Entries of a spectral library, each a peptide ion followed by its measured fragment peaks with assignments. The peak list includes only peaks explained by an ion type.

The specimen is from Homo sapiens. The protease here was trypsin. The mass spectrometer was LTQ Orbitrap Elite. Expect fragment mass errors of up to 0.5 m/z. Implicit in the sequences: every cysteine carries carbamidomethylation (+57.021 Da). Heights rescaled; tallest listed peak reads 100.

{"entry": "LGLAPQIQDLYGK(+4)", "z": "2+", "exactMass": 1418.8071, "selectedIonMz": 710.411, "msms": [[284.20, 9, "b3"], [327.22, 11, "a4"], [355.25, 13, "b4"], [371.24, 4, "y3"], [484.45, 5, "y4"], [533.53, 51, "y9 2+"], [569.06, 21, "y10 2+"], [580.24, 37, "b6"], [599.54, 6, "y5"], [653.77, 11, "y12 2+"], [693.52, 9, "b7"], [694.56, 5, "b7 isotope"], [701.46, 11, "parent-H2O 2+"], [727.52, 7, "y6"], [821.61, 3, "b8"], [840.56, 6, "y7"], [841.64, 3, "y7 isotope"], [968.63, 4, "y8"], [1049.78, 3, "b10"], [1065.72, 100, "y9"], [1066.69, 44, "y9 isotope"], [1136.71, 9, "y10"], [1137.72, 4, "y10 isotope"], [1212.80, 4, "b11"]]}
Probability correct: 0.99

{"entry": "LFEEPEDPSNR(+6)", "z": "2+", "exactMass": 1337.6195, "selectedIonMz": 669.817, "msms": [[233.07, 10, "a2"], [261.08, 11, "b2"], [365.16, 11, "y3-NH3"], [390.18, 8, "b3"], [410.46, 48, "y7 2+"], [479.22, 36, "y4"], [491.25, 5, "a4"], [519.24, 34, "b4"], [520.24, 5, "b4 isotope"], [539.95, 7, "y9 2+"], [594.33, 9, "y5"], [613.49, 6, "y10 2+"], [660.51, 42, "parent-H2O 2+"], [820.43, 100, "y7"], [821.48, 16, "y7 isotope"], [860.38, 19, "b7"], [861.47, 5, "b7 isotope"], [949.47, 19, "y8"], [950.51, 6, "y8 isotope"], [1078.49, 21, "y9"], [1079.52, 4, "y9 isotope"]]}
Probability correct: 0.99